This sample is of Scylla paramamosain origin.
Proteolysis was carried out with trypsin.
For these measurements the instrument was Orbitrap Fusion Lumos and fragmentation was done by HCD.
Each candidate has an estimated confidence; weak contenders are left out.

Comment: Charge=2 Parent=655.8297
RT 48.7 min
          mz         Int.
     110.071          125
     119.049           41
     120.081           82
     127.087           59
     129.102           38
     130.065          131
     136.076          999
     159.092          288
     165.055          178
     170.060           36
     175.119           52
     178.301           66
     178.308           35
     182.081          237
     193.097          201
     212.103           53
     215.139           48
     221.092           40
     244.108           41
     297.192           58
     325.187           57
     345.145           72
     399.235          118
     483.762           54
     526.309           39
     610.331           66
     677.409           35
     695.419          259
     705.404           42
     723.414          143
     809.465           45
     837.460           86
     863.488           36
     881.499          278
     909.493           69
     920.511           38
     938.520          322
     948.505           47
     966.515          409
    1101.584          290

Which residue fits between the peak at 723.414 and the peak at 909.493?
Spacing 186.079 -> tryptophan (W), residue mass 186.079.

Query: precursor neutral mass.
First m/z − 1.00728, then × 2: 1309.645 Da.

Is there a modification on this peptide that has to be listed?
No, nothing to report.

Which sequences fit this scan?
ELRPGGLWGYY (confident, 99%)

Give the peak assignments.
Imm-Y = 136.076, Imm-W = 159.092, y1 = 182.081, int(GY-CO) = 193.097, int(PGG) = 212.103, a2 = 215.139, int(GY) = 221.092, int(WG) = 244.108, int(PGGL) = 325.187, y2 = 345.145, b3 = 399.235, b9 2+ = 483.762, b6 = 610.331, a7 = 695.419, b7-H2O = 705.404, b7 = 723.414, a8 = 881.499, b8 = 909.493, a9 = 938.520, b9-H2O = 948.505, b9 = 966.515

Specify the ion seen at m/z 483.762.
mz=483.762; ion=b9 2+; description=the first 9 residues (ELRPGGLWG), charge 2+

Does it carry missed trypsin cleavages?
The peptide contains none.

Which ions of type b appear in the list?
b3, b6, b7, b8 and b9.